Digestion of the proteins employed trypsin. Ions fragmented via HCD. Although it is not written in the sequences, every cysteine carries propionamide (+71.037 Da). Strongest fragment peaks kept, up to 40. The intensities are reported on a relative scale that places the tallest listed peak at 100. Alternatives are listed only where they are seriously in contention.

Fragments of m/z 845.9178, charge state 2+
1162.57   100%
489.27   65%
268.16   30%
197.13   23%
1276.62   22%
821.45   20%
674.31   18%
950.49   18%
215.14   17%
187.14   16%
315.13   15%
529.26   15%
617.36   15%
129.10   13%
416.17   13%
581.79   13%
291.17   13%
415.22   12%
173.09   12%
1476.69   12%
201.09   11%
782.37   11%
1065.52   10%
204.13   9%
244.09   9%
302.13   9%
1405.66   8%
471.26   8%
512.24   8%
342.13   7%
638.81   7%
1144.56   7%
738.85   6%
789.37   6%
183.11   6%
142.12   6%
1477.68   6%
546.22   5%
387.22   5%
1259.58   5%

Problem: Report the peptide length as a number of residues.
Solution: The peptide is 16 residues long.

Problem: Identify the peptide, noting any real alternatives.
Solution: ITAENPDEGFKPTSGK
Probability: 99%
Could also be: none in contention

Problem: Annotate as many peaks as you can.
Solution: 129.10 y1-H2O, 173.09 internal TA, 187.14 a2, 197.13 b2-H2O, 201.09 internal AE, 204.13 y2, 215.14 b2, 244.09 internal EN, 268.16 b3-H2O, 291.17 y3, 302.13 internal TAE, 315.13 internal AEN, 342.13 internal PDE, 387.22 a4, 415.22 b4, 416.17 internal TAEN, 471.26 y5-H2O, 489.27 y5, 512.24 b5-NH3, 529.26 b5, 546.22 internal PDEGF, 581.79 y11²⁺, 617.36 y6, 638.81 y12²⁺, 674.31 internal PDEGFK, 738.85 y14²⁺, 789.37 y15²⁺, 821.45 y8, 950.49 y9, 1065.52 y10, 1144.56 y11-H2O, 1162.57 y11, 1259.58 y12-NH3, 1276.62 y12, 1405.66 y13, 1476.69 y14

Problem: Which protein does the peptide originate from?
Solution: Acetyl-CoA carboxylase (PANT1444_LOCUS14218, A0A7S0HNJ0, Phaeocystis antarctica), residues 503 to 518 (not unique: other genes encoding it, 1).